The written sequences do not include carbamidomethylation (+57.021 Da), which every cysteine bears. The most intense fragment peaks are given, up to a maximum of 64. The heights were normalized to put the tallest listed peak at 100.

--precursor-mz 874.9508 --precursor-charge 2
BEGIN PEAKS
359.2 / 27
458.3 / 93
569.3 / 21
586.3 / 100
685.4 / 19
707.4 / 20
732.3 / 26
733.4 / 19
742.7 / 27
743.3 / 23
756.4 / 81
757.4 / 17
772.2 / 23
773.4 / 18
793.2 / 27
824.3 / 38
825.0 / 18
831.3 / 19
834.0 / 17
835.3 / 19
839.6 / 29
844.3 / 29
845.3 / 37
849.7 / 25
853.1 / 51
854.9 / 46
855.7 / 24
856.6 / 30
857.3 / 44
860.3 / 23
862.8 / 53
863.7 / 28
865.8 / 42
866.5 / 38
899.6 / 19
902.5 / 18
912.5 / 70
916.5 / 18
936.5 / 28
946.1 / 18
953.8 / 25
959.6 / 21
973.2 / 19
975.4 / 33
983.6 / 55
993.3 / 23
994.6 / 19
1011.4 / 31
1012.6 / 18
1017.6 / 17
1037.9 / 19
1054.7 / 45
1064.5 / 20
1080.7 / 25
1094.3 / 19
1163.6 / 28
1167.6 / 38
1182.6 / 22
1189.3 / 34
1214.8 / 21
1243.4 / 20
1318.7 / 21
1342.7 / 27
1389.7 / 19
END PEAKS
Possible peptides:
1. YTAACQAAGVAVKPWR	very strong, 99%
Formula: C78H121N23O21S
Theoretical neutral mass: 1747.8828 Da
Error: +2.4 ppm
Explained intensity: 37%
Bond coverage: 10 of 15
From protein: IgGFc-binding protein (FCGBP, Q9Y6R7)
Residues: 5097-5112
Protein's organism: Homo sapiens
Order taken from the database: Y1-A3, G9-V10, P14-R16
Fragment ions:
BEGIN PEAKS
359.2 / 27 [?]
458.3 / 93 [y3]
569.3 / 21 [y4-NH3]
586.3 / 100 [y4]
685.4 / 19 [y5]
707.4 / 20 [y13 2+]
732.3 / 26 [?]
733.4 / 19 [?]
742.7 / 27 [?]
743.3 / 23 [?]
756.4 / 81 [y6]
757.4 / 17 [y6 isotope]
772.2 / 23 [?]
773.4 / 18 [?]
793.2 / 27 [?]
824.3 / 38 [?]
825.0 / 18 [?]
831.3 / 19 [?]
834.0 / 17 [?]
835.3 / 19 [?]
839.6 / 29 [?]
844.3 / 29 [?]
845.3 / 37 [?]
849.7 / 25 [?]
853.1 / 51 [?]
854.9 / 46 [?]
855.7 / 24 [?]
856.6 / 30 [?]
857.3 / 44 [?]
860.3 / 23 [?]
862.8 / 53 [?]
863.7 / 28 [?]
865.8 / 42 [precursor-H2O 2+]
866.5 / 38 [?]
899.6 / 19 [?]
902.5 / 18 [?]
912.5 / 70 [y8]
916.5 / 18 [?]
936.5 / 28 [?]
946.1 / 18 [?]
953.8 / 25 [?]
959.6 / 21 [?]
973.2 / 19 [?]
975.4 / 33 [b10-H2O]
983.6 / 55 [y9]
993.3 / 23 [b10]
994.6 / 19 [?]
1011.4 / 31 [?]
1012.6 / 18 [?]
1017.6 / 17 [?]
1037.9 / 19 [?]
1054.7 / 45 [y10]
1064.5 / 20 [b11]
1080.7 / 25 [?]
1094.3 / 19 [?]
1163.6 / 28 [b12]
1167.6 / 38 [?]
1182.6 / 22 [y11]
1189.3 / 34 [?]
1214.8 / 21 [?]
1243.4 / 20 [?]
1318.7 / 21 [?]
1342.7 / 27 [y12]
1389.7 / 19 [?]
END PEAKS

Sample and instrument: The sample under study is from Homo sapiens. Experimental condition: method: Orbitrap Fusion Lumos, trypsin digest, CID. Protein digestion was performed with trypsin. Ion dissociation was performed by CID. Fragment tolerance: 0.5 m/z.